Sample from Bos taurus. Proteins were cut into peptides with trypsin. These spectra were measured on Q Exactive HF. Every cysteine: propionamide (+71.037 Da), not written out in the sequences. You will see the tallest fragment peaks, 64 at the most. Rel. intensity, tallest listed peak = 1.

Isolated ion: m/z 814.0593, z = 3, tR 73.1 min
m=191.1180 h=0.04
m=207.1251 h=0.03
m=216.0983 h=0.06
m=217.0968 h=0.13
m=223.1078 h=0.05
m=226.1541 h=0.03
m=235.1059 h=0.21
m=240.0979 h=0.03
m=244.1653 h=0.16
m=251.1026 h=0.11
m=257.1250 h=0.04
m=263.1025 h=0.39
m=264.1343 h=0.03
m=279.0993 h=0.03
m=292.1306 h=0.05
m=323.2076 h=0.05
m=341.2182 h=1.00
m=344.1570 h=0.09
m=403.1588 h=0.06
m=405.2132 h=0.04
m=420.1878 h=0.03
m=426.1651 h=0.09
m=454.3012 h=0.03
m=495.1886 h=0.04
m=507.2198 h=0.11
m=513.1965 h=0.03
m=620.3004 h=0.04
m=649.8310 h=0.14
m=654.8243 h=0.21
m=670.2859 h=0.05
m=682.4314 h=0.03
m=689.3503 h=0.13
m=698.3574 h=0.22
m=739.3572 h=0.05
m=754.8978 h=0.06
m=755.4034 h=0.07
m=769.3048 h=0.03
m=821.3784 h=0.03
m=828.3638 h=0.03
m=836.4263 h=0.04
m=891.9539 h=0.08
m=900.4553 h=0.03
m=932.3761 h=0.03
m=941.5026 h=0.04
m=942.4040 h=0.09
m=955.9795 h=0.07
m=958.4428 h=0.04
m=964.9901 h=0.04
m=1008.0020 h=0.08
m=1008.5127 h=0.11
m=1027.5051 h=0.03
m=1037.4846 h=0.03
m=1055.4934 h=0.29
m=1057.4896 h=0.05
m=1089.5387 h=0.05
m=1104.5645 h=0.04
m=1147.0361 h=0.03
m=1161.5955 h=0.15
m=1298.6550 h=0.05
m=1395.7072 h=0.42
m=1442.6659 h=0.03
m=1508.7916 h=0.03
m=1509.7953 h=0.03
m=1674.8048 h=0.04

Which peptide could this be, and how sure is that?
FDYSQQYIPHGYMELNIPPK
Match confidence: 0.99
Competing matches: none

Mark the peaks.
216.10 -> internal-SQ, 223.11 -> internal-YS-CO, 226.15 -> y(2)-H2O, 235.11 -> a(2), 244.17 -> y(2), 251.10 -> internal-YS, 257.13 -> internal-QQ, 263.10 -> b(2), 264.13 -> internal-QY-CO, 279.10 -> internal-DY, 292.13 -> internal-QY, 323.21 -> y(3)-H2O, 341.22 -> y(3), 344.16 -> internal-SQQ, 405.21 -> internal-QYI, 420.19 -> internal-QQY, 426.17 -> b(3), 454.30 -> y(4), 495.19 -> b(4)-H2O, 507.22 -> internal-YSQQ, 513.20 -> b(4), 649.83 -> y(11)²⁺, 689.35 -> y(12)-H2O²⁺, 698.36 -> y(12)²⁺, 754.90 -> y(13)²⁺, 755.40 -> y(13)²⁺ isotope, 836.43 -> y(14)²⁺, 891.95 -> y(15)-NH3²⁺, 900.46 -> y(15)²⁺, 932.38 -> b(7), 941.50 -> y(8), 955.98 -> y(16)-NH3²⁺, 1008.00 -> y(17)²⁺, 1008.51 -> y(17)²⁺ isotope, 1089.54 -> y(18)²⁺, 1104.56 -> y(9), 1161.60 -> y(10), 1298.66 -> y(11), 1395.71 -> y(12), 1508.79 -> y(13), 1509.80 -> y(13) isotope

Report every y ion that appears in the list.
y2, y3, y4, y8, y9, y10, y11, y12, y13, y14, y15, y17 and y18.

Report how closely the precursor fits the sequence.
Using the theoretical m/z of 814.0596, one obtains an error of -0.3 ppm.

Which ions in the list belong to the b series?
b2, b3, b4 and b7.

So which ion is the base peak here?
The peak at m/z 341.2182 is assigned to y(3), which represents the last 3 residues (PPK), charge 1+.